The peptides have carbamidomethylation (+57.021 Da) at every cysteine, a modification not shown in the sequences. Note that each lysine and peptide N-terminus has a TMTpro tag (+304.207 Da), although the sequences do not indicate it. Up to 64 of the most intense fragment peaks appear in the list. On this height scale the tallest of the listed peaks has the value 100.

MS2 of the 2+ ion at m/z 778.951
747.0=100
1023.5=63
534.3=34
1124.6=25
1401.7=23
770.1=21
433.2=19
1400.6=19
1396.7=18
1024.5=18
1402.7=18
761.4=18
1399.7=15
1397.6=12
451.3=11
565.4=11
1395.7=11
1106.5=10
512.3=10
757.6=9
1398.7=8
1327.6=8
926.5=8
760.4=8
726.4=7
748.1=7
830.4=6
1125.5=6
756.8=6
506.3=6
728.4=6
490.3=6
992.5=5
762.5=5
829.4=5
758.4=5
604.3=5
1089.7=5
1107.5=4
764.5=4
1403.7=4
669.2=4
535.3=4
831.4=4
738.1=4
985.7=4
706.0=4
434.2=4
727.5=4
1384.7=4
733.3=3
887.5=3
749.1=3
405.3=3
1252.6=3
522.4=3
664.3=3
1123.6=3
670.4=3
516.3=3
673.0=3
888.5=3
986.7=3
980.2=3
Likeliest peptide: EAVQGM(ox)VAK
Confidence: possible, 50%
Not ruled out: none
Neutral mass: 1555.887 Da
Ions assigned: {"433.2": "y1-H2O", "451.3": "y1", "522.4": "y2", "761.4": "a5", "770.1": "prec-H2O^2", "1089.7": "b8-NH3", "1106.5": "b8", "1107.5": "b8+i", "1123.6": "y8"}

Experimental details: Sample from Homo sapiens. Digested with trypsin. The spectra come from Orbitrap Eclipse, and fragmentation was by CID. Fragment masses are of low resolution, good to about 0.5 m/z.